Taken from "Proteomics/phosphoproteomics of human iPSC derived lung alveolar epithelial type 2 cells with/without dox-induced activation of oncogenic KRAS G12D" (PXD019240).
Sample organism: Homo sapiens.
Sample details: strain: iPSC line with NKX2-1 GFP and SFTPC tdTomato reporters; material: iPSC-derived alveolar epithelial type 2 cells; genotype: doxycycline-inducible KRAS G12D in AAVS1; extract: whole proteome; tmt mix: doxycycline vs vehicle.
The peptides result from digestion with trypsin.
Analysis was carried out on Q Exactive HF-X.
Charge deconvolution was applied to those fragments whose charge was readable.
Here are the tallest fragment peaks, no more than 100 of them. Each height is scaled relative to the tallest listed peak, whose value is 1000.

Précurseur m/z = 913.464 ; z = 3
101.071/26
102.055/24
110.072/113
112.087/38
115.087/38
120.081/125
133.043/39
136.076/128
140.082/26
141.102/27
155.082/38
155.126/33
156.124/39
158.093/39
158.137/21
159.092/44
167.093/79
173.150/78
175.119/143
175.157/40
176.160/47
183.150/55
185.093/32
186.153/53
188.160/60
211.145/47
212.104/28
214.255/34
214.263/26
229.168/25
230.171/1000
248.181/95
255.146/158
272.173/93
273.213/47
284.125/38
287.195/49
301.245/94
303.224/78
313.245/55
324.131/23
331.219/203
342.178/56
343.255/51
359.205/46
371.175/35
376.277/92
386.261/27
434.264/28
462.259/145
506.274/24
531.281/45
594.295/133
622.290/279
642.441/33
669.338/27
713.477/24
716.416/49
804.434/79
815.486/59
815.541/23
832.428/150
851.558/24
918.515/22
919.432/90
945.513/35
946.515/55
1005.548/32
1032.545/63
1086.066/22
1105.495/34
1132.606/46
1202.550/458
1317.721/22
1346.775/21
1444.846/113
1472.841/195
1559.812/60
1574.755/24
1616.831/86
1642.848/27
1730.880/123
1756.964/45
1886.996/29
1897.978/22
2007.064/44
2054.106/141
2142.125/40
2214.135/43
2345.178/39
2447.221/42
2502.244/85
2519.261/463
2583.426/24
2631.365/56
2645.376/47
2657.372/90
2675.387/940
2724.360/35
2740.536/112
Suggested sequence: (tmt)-TMC(cam)PLLSM(ox)K(tmt)PGEYSYFSPR 0.99
Mods: a TMT 6/10/11-plex tag on the N-terminus, carbamidomethylation on C3, oxidation on M8 and a TMT 6/10/11-plex tag on K9
Calculated monoisotopic mass: 2737.3683 Da
Matched intensity: 47%
Backbone bonds with an ion: 15 of 18
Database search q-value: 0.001
Source protein: Condensin complex subunit 2 (NCAPH, Q15003)
Residues: 416-434
Neutral mass: 2737.370 Da
Peak annotations:
175.119	y1
272.173	y2
359.205	y3
506.274	y4
669.338	y5
919.432	y7
1105.495	y9
1202.550	y10
1559.812	y11
331.219	b1
462.259	b2
622.290	b3
832.428	b5
945.513	b6
1032.545	b7
158.093	y1-NH3
255.146	y2-NH3
342.178	y3-NH3
1642.848	y12-CH4SO
1472.841	b9-CH4SO
303.224	a1
434.264	a2
594.295	a3
804.434	a5
284.125	PGE internal
371.175	C(cam)PL internal
102.055	Imm-E
112.087	Imm-R-NH3
120.081	Imm-F
133.043	Imm-C(cam)
136.076	Imm-Y
230.171	tag ion